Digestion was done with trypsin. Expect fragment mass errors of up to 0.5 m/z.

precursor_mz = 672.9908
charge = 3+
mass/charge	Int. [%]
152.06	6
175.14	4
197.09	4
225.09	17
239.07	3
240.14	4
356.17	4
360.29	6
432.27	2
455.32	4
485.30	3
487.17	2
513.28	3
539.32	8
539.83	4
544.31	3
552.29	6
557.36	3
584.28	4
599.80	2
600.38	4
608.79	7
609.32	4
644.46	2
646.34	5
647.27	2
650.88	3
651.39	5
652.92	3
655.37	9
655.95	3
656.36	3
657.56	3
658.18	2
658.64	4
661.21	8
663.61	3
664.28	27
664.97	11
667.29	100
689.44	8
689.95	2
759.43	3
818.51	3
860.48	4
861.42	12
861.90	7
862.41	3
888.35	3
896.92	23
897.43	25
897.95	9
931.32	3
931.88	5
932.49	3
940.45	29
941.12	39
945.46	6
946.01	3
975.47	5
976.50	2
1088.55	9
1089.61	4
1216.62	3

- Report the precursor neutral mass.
  2015.951 Da, calculated as (m/z − 1.00728) × 3.

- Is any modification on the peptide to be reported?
  Nope.

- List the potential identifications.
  {"HSASQEGQDTIRGHPGPSR": 0.99}

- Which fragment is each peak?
  175.14 = y1, 513.28 = y5, 539.32 = y10^2, 861.42 = y16^2, 897.43 = y17^2, 225.09 = b2, 655.95 = b12^2, 197.09 = a2, 940.45 = b9 or y18^2, 667.29 = precursor-H2O^3

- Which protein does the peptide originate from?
  Filaggrin (FLG, P20930), residues 2128 to 2146.

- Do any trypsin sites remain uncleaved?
  Yes: after R12 (1 in all).

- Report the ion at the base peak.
  Identity of m/z 667.29: precursor-H2O^3 - the whole peptide after loss of water.

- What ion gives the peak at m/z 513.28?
  m/z 513.28 is assigned as y5, that is, the last 5 residues (PGPSR), charge 1+.